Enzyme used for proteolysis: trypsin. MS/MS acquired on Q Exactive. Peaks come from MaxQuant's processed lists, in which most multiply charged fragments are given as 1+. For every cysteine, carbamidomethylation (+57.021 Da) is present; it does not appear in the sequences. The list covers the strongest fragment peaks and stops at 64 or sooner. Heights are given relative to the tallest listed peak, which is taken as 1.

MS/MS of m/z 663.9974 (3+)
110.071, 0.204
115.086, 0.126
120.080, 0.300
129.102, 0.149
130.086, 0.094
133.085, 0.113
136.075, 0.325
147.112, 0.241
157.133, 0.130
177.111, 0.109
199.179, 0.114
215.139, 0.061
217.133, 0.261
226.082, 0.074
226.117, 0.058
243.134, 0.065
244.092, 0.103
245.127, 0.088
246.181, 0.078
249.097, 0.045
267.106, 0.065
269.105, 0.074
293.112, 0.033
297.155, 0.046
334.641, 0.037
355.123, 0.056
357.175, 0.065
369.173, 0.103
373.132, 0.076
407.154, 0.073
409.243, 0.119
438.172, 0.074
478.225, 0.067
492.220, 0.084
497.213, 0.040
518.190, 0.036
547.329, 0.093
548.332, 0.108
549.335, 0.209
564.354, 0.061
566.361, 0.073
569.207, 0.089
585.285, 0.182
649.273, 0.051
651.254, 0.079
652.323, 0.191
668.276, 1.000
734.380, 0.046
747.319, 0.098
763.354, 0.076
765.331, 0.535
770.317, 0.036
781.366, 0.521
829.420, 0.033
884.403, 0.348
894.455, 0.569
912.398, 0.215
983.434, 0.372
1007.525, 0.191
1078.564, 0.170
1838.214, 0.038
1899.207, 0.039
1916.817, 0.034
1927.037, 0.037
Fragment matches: 110.071 (imm. H) | 120.080 (imm. F) | 129.102 (y1-H2O) | 130.086 (y1-NH3) | 136.075 (imm. Y) | 147.112 (y1) | 215.139 (internal LE-CO) | 217.133 (internal PF-CO) | 226.082 (internal EN-H2O) | 243.134 (internal LE) | 244.092 (internal EN) | 245.127 (internal PF) | 246.181 (y2) | 249.097 (internal HE-H2O) | 267.106 (internal HE) | 269.105 (internal MH) | 293.112 (internal EY) | 334.641 (b6++) | 355.123 (internal ENE-H2O) | 357.175 (internal LEN) | 373.132 (internal ENE) | 407.154 (internal NEY) | 409.243 (y3) | 438.172 (internal HEGN) | 492.220 (b9++) | 497.213 (b4) | 651.254 (b6-NH3) | 652.323 (y5) | 668.276 (b6) | 747.319 (b7-H2O) | 763.354 (y6-H2O) | 765.331 (b7) | 781.366 (y6) | 884.403 (a8) | 894.455 (y7) | 912.398 (b8) | 983.434 (b9) | 1007.525 (y8) | 1078.564 (y9)
Shortlist:
#1 VMHEGNPFAILENEYVK [99%]
Modifications: none
Molecular formula: C90H136N22O27S
Monoisotopic mass: 1988.9666 Da
Precursor error: +1.9 ppm
Matched intensity: 78%
Observed mass: 1988.970 Da
Residues whose order the peaks leave open: V1-E4, G5-N6, N13-E14